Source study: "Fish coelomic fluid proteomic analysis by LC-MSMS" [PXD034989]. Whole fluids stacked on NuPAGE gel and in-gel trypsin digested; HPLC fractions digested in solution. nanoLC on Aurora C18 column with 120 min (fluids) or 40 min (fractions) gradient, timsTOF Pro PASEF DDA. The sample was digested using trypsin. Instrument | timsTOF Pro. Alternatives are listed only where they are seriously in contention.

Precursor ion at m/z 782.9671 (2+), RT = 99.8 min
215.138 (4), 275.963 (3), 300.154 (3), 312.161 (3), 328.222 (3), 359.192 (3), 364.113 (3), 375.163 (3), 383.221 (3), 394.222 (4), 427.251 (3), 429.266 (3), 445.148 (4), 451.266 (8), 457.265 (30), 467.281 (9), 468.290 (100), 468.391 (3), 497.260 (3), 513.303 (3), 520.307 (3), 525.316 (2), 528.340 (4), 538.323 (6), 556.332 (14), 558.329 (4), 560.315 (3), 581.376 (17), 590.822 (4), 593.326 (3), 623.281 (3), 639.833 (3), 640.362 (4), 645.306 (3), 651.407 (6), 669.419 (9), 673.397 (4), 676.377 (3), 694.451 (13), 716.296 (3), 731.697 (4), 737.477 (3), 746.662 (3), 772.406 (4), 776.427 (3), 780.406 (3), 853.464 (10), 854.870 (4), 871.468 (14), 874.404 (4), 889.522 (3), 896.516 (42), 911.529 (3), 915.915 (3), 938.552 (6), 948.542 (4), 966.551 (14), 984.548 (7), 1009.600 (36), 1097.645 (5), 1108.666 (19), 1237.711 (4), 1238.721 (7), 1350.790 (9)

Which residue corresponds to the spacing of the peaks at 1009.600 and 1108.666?
The match is valine (V): gap 99.066, residue mass 99.068.

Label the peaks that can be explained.
468.290 = y4 | 581.376 = y5 | 694.451 = y6 | 896.516 = y8 | 1009.600 = y9 | 1108.666 = y10 | 1237.711 = y11 | 1350.790 = y12 | 215.138 = b2 | 328.222 = b3 | 457.265 = b4 | 556.332 = b5 | 669.419 = b6 | 871.468 = b8 | 984.548 = b9 | 1097.645 = b10 | 451.266 = y4-17 | 538.323 = b5-18 | 651.407 = b6-18 | 853.464 = b8-18 | 966.551 = b9-18 | 528.340 = a5

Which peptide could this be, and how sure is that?
TLLEVLDSLLPPVR (prob. 98%)